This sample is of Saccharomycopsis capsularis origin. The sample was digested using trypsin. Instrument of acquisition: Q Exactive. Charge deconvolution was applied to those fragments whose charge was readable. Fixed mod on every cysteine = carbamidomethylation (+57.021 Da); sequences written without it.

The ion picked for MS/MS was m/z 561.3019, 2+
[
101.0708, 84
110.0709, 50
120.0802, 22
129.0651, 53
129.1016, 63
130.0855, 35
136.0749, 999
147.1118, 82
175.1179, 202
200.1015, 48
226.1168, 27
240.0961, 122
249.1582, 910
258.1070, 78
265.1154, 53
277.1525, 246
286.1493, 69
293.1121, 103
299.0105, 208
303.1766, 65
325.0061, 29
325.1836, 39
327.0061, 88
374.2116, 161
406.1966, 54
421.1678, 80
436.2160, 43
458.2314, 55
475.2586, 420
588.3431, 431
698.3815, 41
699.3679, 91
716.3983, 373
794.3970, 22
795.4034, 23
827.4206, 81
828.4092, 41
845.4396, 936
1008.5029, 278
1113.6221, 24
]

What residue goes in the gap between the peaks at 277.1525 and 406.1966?
The interval measures 129.0441 and matches glutamate (E), residue mass 129.0426.

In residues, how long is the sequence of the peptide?
Its length is 9 residues.

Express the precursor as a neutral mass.
Take the m/z, subtract 1.00728, multiply what remains by 2, and you get 1120.589 Da.

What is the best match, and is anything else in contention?
IYEQLTAQR, 99%

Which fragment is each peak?
175.1179,y1
303.1766,y2
374.2116,y3
475.2586,y4
588.3431,y5
716.3983,y6
845.4396,y7
1008.5029,y8
277.1525,b2
406.1966,b3
286.1493,y2-NH3
458.2314,y4-NH3
698.3815,y6-H2O
699.3679,y6-NH3
828.4092,y7-NH3
249.1582,a2
200.1015,internal AQ
240.0961,internal EQ-H2O
258.1070,internal EQ
265.1154,internal YE-CO
293.1121,internal YE
421.1678,internal YEQ
101.0708,immonium Q
136.0749,immonium Y